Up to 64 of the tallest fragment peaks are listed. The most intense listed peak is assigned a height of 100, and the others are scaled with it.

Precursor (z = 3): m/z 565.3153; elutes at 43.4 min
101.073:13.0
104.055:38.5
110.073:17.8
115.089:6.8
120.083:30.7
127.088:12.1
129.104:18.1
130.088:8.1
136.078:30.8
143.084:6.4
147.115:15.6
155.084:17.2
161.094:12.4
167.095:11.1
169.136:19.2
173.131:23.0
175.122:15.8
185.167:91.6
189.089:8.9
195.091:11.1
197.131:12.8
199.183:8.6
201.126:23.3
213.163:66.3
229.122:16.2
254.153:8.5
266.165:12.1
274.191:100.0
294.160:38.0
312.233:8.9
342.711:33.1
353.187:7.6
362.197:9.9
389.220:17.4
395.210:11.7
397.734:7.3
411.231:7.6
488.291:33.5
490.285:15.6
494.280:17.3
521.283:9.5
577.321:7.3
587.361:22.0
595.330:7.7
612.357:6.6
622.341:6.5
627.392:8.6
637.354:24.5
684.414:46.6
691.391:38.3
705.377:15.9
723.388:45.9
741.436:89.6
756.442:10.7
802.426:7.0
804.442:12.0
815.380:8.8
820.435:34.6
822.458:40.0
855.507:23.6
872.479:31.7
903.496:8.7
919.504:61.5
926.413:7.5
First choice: TVGHVTQVMGPVVDVR
Match probability: 0.99
Mods: none; Formula: C73H124N22O22S; Monoisotopic mass: 1692.8981 Da; Cleavages seen: 13 of 15; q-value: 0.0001; Neutral mass: 1692.924 Da; Order not shown by the fragments: T1-V2, G3-H4
Matched peaks: immonium Q = 101.073 | immonium M = 104.055 | immonium H = 110.073 | int GP-CO = 127.088 | int GP = 155.084 | int GH-CO = 167.095 | int PV-CO = 169.136 | a2 = 173.131 | y1 = 175.122 | int GH = 195.091 | int PV = 197.131 | b2 = 201.126 | int GPV = 254.153 | y2 = 274.191 | int VGH = 294.160 | y6²⁺ = 342.711 | b7²⁺ = 362.197 | y3 = 389.220 | b4 = 395.210 | int PVVD = 411.231 | y4 = 488.291 | b5 = 494.280 | b6-H2O = 577.321 | y5 = 587.361 | b6 = 595.330 | y6 = 684.414 | b7-H2O = 705.377 | b7 = 723.388 | y7 = 741.436 | b8-H2O = 804.442 | b8 = 822.458 | y8 = 872.479

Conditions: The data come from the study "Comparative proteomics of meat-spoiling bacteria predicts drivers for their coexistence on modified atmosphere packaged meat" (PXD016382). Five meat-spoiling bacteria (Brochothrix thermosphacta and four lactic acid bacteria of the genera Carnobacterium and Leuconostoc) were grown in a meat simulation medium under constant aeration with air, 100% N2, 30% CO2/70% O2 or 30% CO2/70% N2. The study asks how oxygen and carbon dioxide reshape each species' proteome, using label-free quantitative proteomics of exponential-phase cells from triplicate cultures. Sample conditions: material: bacterial cells; medium: meat simulation medium; time: exponential growth phase. Digested with trypsin. The instrument in this experiment was Q Exactive HF-X; ions were fragmented by HCD.